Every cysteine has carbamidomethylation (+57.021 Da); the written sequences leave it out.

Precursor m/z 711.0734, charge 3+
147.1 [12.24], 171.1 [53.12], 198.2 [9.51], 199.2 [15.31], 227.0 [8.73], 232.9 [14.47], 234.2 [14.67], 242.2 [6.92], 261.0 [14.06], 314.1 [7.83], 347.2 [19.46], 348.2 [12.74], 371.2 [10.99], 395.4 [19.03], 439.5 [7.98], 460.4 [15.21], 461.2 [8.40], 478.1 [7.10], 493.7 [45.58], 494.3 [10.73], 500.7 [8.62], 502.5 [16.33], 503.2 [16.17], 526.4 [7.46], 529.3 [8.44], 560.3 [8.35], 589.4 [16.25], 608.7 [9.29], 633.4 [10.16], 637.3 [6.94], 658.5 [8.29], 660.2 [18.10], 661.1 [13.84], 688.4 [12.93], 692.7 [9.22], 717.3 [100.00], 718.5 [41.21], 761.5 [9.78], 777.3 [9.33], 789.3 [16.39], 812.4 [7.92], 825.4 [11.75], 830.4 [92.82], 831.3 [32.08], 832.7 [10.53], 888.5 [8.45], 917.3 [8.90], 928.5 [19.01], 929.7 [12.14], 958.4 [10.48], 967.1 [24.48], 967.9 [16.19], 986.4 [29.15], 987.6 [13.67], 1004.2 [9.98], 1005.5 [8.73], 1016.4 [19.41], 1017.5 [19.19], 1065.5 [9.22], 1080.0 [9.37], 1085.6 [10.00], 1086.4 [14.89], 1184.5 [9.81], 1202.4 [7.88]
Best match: VVPYSLQAEQSVLGSILLSK
P(correct): 99%
Modified residues: none; Formula: C97H163N23O30; Calculated mass: 2130.1936 Da; Mass error: +2.2 ppm; Matched intensity: 43%; Backbone bonds with an ion: 9 of 19; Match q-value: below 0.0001; Taxon: Filifactor alocis; Neutral mass: 2130.198 Da; Stretches of unproven order: P3-A8, E9-S11, G14-I16
Matched peaks:
mz,ion
147.1,y1
171.1,a2
199.2,b2
234.2,y2
347.2,y3
460.4,y4
637.3,y12++
717.3,y7
718.5,y7 M+1
812.4,y8-H2O
830.4,y8
831.3,y8 M+1
967.1,y18++
1016.4,y10 or y19++
1202.4,b11

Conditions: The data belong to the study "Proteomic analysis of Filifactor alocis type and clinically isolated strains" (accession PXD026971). The sample was prepared from Filifactor alocis. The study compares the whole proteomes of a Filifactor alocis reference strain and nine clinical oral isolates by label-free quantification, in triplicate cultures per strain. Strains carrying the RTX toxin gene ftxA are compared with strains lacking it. Recorded for this sample: material: cells; medium: fastidious anaerobe agar; time: 3 days; extract: tryptic digest (PreOmics iST). Peptides were generated by digestion with trypsin. The spectra come from Orbitrap Fusion, and fragmentation was by HCD. Fragment masses are of low resolution, good to about 0.5 m/z.